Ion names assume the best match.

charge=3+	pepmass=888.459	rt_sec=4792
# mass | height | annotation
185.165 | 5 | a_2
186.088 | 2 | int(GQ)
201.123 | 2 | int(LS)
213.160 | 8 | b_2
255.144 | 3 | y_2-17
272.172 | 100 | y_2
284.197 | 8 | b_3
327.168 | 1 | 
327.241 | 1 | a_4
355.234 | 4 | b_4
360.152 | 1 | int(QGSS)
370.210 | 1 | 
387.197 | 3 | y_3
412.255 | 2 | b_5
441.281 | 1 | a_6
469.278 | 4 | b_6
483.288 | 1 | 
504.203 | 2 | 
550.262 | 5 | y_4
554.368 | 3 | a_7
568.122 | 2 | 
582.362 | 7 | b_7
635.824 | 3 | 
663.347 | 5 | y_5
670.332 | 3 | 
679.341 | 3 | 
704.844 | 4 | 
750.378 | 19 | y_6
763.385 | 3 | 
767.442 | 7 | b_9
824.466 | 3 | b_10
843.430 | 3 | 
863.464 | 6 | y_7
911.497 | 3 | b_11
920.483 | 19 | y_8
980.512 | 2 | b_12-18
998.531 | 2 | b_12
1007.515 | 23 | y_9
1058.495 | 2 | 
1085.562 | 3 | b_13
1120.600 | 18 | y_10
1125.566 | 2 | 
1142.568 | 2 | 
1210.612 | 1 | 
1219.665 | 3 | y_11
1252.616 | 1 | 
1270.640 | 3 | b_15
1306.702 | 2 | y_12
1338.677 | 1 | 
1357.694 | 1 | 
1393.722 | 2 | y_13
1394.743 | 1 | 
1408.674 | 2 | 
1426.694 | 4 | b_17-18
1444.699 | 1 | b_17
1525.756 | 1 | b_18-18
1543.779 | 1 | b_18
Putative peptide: VLAAGGLGQGSSSGQSSVLSGISLYDPR (prob. 99%)
Formula: C113H187N33O41 | Calculated mass: 2662.3562 Da | Backbone bonds with an ion: 23 of 27 | Protein: Zinc finger CCCH domain-containing protein 4 (Zc3h4, Q6ZPZ3) | Taxon: Mus musculus | Precursor neutral mass: 2662.355 Da | Order not fixed by the main ion series: V1-L2, G8-Q9, G14-Q15, P27-R28

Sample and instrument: This sample is of Mus musculus origin. Recorded for this sample: material: nuclear extract; extract: GFP-trap immunoprecipitate. Digestion: trypsin. The mass spectrometer used was Q Exactive HF-X, with HCD as the fragmentation method.